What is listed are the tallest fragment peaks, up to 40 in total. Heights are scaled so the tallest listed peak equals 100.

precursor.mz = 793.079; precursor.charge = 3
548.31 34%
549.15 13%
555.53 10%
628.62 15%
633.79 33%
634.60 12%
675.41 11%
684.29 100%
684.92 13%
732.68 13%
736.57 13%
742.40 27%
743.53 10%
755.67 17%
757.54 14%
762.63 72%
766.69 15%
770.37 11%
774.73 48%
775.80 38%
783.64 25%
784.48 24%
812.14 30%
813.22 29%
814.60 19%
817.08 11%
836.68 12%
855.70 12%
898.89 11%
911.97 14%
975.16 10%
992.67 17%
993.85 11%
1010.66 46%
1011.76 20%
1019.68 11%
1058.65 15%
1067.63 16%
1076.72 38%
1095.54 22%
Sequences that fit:
1) IINITSIVGVTGNPGQANYC(+57.02)ASK, probability 90%
Matched intensity: 52%
Backbone bonds with an ion: 7 of 22
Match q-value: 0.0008
Precursor neutral mass: 2376.215 Da
Fragment annotation:
y10++ 548.31
b5 555.53
y12++ 633.79
y13++ 684.29
y6 742.40
y6 M+1 743.53
b7 755.67
y15++ 762.63
y16++ 812.14
b8-H2O 836.68
y18++ 911.97
b10-H2O 992.67
b10-H2O M+1 993.85
b10 1010.66
b10 M+1 1011.76
y10 1095.54

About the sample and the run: Proteins were digested with trypsin. These spectra were measured on LTQ Orbitrap Elite. Low-resolution MS/MS; allow 0.5 m/z on fragment masses.